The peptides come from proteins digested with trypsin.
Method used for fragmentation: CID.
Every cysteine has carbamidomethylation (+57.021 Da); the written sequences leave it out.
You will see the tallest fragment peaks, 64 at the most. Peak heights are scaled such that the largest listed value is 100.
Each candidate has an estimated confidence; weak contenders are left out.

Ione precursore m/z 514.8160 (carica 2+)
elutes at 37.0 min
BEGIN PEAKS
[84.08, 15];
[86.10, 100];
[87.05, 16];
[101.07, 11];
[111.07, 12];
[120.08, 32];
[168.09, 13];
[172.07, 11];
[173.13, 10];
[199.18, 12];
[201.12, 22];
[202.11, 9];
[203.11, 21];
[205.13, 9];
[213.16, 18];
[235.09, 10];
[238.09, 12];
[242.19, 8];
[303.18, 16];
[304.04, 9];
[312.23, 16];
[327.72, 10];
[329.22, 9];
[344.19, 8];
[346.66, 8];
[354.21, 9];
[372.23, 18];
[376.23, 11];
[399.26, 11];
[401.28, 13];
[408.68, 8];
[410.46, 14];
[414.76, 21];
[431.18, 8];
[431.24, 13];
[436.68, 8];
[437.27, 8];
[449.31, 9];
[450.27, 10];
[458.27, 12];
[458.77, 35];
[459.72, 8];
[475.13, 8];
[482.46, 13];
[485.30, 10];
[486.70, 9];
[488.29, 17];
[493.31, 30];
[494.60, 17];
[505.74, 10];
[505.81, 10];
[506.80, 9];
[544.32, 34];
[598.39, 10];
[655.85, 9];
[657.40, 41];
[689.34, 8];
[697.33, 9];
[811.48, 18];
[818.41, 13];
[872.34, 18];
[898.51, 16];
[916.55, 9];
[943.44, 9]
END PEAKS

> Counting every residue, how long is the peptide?
Number of residues: 8.

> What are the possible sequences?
{"ISK(carb)LLQQR": "90%"}

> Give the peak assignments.
mz,ion
303.18,y2
431.24,y3
544.32,y4
657.40,y5
414.76,y6^2+
458.27,y7^2+
201.12,b2
372.23,b3
485.30,b4
598.39,b5
811.48,y6-NH3
898.51,y7-NH3
354.21,b3-H2O
173.13,a2
505.81,precursor-H2O^2+
86.10,Imm-L/I